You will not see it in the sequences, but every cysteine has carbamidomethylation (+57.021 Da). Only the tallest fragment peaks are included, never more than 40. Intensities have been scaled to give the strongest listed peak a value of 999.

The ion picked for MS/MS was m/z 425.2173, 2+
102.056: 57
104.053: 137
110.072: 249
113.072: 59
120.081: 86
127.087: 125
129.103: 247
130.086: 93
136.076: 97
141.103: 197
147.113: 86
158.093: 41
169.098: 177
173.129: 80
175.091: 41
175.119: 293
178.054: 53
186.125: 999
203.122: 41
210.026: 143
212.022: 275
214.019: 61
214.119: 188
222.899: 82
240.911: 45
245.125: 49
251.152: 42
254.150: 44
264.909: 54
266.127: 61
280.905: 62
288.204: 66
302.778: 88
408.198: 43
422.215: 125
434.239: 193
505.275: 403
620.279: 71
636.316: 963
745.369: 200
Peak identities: {"imm. M": 104.053, "y1-17": 158.093, "y1": 175.119, "a2": 186.125, "b2": 214.119, "y2-17": 245.125, "y4": 434.239, "y5": 505.275, "y6": 636.316}
Call: NVMAATSR (98%)
Matched intensity: 51% | Precursor neutral mass: 848.420 Da

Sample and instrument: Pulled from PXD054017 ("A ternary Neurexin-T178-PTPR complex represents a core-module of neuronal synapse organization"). Species in the dataset: Mus musculus and Rattus norvegicus. Digestion was done with trypsin. For these spectra the fragmentation method was HCD.